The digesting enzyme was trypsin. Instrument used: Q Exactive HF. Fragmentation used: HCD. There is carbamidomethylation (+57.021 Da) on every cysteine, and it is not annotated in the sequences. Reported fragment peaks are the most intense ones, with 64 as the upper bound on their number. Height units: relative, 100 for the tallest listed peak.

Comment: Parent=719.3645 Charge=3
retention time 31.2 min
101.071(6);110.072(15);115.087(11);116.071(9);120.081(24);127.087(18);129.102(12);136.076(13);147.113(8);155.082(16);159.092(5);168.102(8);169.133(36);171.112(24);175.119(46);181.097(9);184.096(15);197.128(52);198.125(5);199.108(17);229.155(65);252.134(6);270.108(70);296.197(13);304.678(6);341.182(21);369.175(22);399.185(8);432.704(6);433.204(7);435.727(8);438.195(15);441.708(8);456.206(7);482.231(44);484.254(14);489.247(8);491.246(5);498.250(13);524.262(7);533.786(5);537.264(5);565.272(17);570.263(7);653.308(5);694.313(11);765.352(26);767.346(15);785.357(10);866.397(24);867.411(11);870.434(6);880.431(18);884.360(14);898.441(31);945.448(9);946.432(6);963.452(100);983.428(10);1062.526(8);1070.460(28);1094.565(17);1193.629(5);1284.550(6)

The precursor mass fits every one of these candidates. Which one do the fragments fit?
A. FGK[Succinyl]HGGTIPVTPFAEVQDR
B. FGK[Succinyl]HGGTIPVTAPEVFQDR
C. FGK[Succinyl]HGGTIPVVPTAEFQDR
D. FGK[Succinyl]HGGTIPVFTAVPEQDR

The peptide is FGK[Succinyl]HGGTIPVVPTAEFQDR (C).

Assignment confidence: 0.99
Matched peaks:
963.452  y8
197.128  internal-PV
175.119  y1
482.231  y8++
169.133  internal-PV-CO
898.441  b8
765.352  y6
120.081  imm F
866.397  y7
171.112  internal-PT-CO
880.431  b8-H2O
565.272  y4
1094.565  b10
199.108  internal-PT
767.346  b7-H2O
110.072  imm H
296.197  internal-PVV
498.250  b9++
694.313  y5
785.357  b7
181.097  internal-PT-H2O
945.448  y8-H2O
489.247  b9-H2O++
1062.526  y9
399.185  internal-PTAE
433.204  b3
570.263  b4
101.071  imm Q
946.432  y8-NH3
1193.629  b11